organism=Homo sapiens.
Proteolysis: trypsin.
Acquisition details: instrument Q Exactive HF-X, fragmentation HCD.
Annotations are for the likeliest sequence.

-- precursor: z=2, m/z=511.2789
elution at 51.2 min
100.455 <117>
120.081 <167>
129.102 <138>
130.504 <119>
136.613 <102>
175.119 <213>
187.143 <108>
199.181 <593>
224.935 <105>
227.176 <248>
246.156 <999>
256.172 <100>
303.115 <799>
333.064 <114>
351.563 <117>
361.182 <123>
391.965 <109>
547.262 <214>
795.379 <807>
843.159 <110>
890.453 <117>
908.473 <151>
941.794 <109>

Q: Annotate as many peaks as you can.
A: y2 (246.16); y6 (795.38); a2 (199.18); b2 (227.18); y4 (547.26); y1 (175.12); immonium F (120.08); y7 (908.47); y3 (361.18); y7-H2O (890.45)

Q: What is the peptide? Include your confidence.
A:
1. ILTFWDAR - very high